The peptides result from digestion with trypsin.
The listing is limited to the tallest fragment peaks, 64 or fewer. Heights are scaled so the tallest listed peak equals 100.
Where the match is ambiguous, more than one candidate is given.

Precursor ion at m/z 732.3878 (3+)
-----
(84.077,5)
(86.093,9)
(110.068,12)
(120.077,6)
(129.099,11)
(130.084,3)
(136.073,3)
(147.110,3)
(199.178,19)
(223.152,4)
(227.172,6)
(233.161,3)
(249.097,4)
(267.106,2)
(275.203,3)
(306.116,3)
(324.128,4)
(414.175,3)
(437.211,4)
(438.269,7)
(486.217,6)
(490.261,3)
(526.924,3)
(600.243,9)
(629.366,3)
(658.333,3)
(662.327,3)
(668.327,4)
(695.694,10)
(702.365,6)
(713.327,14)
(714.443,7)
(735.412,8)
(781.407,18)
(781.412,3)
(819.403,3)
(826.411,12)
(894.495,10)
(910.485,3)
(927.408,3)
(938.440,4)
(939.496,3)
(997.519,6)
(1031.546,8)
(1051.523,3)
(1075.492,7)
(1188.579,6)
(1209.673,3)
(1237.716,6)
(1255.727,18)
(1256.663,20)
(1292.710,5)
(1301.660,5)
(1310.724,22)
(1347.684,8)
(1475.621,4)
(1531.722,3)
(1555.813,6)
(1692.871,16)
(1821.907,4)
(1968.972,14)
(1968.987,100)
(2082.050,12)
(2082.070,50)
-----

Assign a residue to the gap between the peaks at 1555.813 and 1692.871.
The gap amounts to 137.058; the matching residue is histidine (H) at residue mass 137.059.

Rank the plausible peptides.
LLFEHGEIPQHIIDDYKK
Probability correct: 99%

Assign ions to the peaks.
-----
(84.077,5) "?"
(86.093,9) "?"
(110.068,12) "?"
(120.077,6) "?"
(129.099,11) "?"
(130.084,3) "y1-NH3+"
(136.073,3) "imm. Y"
(147.110,3) "y1+"
(199.178,19) "a2+"
(223.152,4) "?"
(227.172,6) "b2+"
(233.161,3) "?"
(249.097,4) "?"
(267.106,2) "?"
(275.203,3) "y2+"
(306.116,3) "?"
(324.128,4) "EHG internal"
(414.175,3) "FEH internal"
(437.211,4) "HGEI internal"
(438.269,7) "y3+"
(486.217,6) "?"
(490.261,3) "?"
(526.924,3) "?"
(600.243,9) "?"
(629.366,3) "?"
(658.333,3) "?"
(662.327,3) "?"
(668.327,4) "y5+"
(695.694,10) "?"
(702.365,6) "?"
(713.327,14) "?"
(714.443,7) "?"
(735.412,8) "?"
(781.407,18) "y6+"
(781.412,3) "?"
(819.403,3) "?"
(826.411,12) "b7+"
(894.495,10) "y7+"
(910.485,3) "?"
(927.408,3) "?"
(938.440,4) "?"
(939.496,3) "b8+"
(997.519,6) "?"
(1031.546,8) "y8+"
(1051.523,3) "?"
(1075.492,7) "?"
(1188.579,6) "?"
(1209.673,3) "?"
(1237.716,6) "?"
(1255.727,18) "?"
(1256.663,20) "y10+"
(1292.710,5) "?"
(1301.660,5) "b11+"
(1310.724,22) "?"
(1347.684,8) "?"
(1475.621,4) "?"
(1531.722,3) "?"
(1555.813,6) "y13+"
(1692.871,16) "y14+"
(1821.907,4) "y15+"
(1968.972,14) "?"
(1968.987,100) "y16+"
(2082.050,12) "?"
(2082.070,50) "y17+"
-----

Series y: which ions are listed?
y1, y2, y3, y5, y6, y7, y8, y10, y13, y14, y15, y16 and y17.